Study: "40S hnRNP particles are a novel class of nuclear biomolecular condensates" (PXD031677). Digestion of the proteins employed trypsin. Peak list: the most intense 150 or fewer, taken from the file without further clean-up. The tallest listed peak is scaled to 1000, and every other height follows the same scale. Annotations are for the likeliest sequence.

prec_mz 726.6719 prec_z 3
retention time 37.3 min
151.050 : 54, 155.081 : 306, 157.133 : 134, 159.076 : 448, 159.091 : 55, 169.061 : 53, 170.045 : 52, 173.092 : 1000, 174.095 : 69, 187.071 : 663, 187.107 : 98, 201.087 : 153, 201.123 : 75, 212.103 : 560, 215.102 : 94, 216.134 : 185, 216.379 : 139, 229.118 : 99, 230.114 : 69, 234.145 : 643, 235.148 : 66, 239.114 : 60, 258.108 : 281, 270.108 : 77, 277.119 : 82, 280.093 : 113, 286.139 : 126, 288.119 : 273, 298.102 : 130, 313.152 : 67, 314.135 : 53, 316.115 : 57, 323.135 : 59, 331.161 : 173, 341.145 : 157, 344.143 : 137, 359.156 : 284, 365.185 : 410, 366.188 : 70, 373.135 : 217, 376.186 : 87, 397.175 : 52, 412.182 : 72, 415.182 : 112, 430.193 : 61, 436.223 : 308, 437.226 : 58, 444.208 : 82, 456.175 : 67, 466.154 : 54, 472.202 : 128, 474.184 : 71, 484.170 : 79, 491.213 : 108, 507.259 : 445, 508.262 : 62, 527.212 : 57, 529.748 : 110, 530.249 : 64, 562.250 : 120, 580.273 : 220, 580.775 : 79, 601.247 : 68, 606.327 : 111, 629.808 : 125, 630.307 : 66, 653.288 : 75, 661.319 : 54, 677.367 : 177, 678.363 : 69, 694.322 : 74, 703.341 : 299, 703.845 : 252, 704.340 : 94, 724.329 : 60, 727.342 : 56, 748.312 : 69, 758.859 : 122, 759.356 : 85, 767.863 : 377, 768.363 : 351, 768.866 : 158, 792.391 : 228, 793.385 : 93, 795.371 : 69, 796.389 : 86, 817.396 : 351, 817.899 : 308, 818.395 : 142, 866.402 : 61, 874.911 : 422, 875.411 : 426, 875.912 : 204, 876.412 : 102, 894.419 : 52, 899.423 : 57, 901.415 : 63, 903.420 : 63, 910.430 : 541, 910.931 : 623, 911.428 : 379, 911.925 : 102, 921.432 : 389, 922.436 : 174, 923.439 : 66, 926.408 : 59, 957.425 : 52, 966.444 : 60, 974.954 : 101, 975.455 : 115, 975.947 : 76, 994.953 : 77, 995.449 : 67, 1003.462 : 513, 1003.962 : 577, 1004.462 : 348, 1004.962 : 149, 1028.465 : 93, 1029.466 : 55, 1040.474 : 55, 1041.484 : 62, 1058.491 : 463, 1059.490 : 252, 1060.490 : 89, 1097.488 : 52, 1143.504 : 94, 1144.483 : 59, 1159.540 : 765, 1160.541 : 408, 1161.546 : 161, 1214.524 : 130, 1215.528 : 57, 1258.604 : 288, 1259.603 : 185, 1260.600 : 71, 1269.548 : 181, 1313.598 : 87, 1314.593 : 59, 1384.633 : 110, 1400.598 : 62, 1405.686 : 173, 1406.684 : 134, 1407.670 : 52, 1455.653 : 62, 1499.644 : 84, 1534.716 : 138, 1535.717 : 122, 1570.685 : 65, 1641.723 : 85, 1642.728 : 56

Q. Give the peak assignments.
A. 234.15 is y2, 365.19 is y3, 436.22 is y4, 507.26 is y5, 606.33 is y6, 677.37 is y7, 792.39 is y8, 921.43 is y9, 1058.49 is y10, 529.75 is y10++, 1159.54 is y11, 580.27 is y11++, 1258.60 is y12, 629.81 is y12++, 1405.69 is y13, 703.34 is y13++, 1534.72 is y14, 767.86 is y14++, 817.40 is y15++, 874.91 is y16++, 910.43 is y17++, 974.95 is y18++, 1003.46 is y19++, 173.09 is b2, 230.11 is b3, 359.16 is b4, 430.19 is b5, 216.13 is y2-H2O, 903.42 is y9-H2O, 1040.47 is y10-H2O, 758.86 is y14-H2O++, 866.40 is y16-NH3++, 966.44 is y18-NH3++, 994.95 is y19-NH3++, 155.08 is b2-H2O, 212.10 is b3-H2O, 341.15 is b4-H2O, 412.18 is b5-H2O, 527.21 is b6-H2O, 331.16 is a4, 159.08 is int(TG), 169.06 is int(GE-H2O), 187.07 is int(GE), 187.11 is int(DV-CO), 201.09 is int(EA), 201.12 is int(VT), 215.10 is int(DV), 229.12 is int(VE), 239.11 is int(TH), 258.11 is int(GEA), 270.11 is int(TGE-H2O), 277.12 is int(EF), 286.14 is int(ADV), 288.12 is int(TGE), 298.10 is int(EAD-H2O), 316.12 is int(EAD), 344.14 is int(DVE), 373.14 is int(GEAD), 376.19 is int(VEF), 415.18 is int(EADV), 491.21 is int(DVEF), 174.10 is b2 isotope, 235.15 is y2 isotope, 366.19 is y3 isotope, 437.23 is y4 isotope, 508.26 is y5 isotope, 530.25 is y10++ isotope, 580.78 is y11++ isotope, 630.31 is y12++ isotope, 703.85 is y13++ isotope, 759.36 is y14-H2O++ isotope, 768.36 is y14++ isotope, 768.87 is y14++ 2nd isotope, 817.90 is y15++ isotope, 818.40 is y15++ 2nd isotope, 875.41 is y16++ isotope, 875.91 is y16++ 2nd isotope, 876.41 is y16++ 3rd isotope, 910.93 is y17++ isotope, 911.43 is y17++ 2nd isotope, 911.93 is y17++ 3rd isotope, 922.44 is y9 isotope, 923.44 is y9 2nd isotope, 975.46 is y18++ isotope, 995.45 is y19-NH3++ isotope, 1003.96 is y19++ isotope, 1004.46 is y19++ 2nd isotope, 1004.96 is y19++ 3rd isotope, 1041.48 is y10-H2O isotope, 1059.49 is y10 isotope, 1060.49 is y10 2nd isotope, 1160.54 is y11 isotope, 1161.55 is y11 2nd isotope, 1259.60 is y12 isotope, 1260.60 is y12 2nd isotope, 1406.68 is y13 isotope, 1535.72 is y14 isotope

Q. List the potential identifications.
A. ATGEADVEFVTHEDAVAAMSK (firm)

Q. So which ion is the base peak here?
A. m/z 173.092 is assigned as b2, that is, the first 2 residues (AT), charge 1+.